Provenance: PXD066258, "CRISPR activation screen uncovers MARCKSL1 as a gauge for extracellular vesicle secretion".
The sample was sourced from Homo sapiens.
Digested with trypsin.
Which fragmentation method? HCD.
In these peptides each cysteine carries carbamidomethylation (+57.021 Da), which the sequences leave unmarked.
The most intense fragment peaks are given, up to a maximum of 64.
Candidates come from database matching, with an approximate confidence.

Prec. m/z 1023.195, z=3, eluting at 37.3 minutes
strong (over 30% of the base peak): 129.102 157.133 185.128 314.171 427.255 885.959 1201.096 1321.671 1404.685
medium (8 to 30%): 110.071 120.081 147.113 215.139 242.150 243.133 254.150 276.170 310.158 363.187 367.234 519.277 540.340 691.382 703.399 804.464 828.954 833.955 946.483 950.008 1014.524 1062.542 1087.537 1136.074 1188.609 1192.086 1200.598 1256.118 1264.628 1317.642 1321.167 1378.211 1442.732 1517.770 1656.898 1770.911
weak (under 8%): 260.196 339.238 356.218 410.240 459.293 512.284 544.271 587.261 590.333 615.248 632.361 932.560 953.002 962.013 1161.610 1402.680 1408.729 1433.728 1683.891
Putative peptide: AIELLQEFSDQHPENAAEIKLTMAQLK
Assignment confidence: confident, 99%
Chemical formula: C135H219N35O44S; Share of listed intensity explained: 62%; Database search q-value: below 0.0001; Species: Homo sapiens; Stretches of unproven order: A1-I2, S9-H12, P13-I19, A24-Q25
Explained peaks:
ion	m/z
y1	147.113
y2	260.196
y4	459.293
y5	590.333
y6	691.382
y7	804.464
y8	932.560
y15	1656.898
y15 2+	828.954
y19 2+	1062.542
y20 2+	1136.074
y21 2+	1200.598
y22 2+	1264.628
y23 2+	1321.167
b2	185.128
b3	314.171
b4	427.255
b5	540.340
b25 2+	1404.685
y1-H2O	129.102
y17-NH3 2+	953.002
y21-NH3 2+	1192.086
y22-NH3 2+	1256.118
y25-NH3 2+	1433.728
a2	157.133
int. LT	215.139
int. LQ	242.150
int. IE	243.133
int. IEL	356.218
H immonium	110.071
F immonium	120.081
y21 2+ isotope	1201.096
y23 2+ isotope	1321.671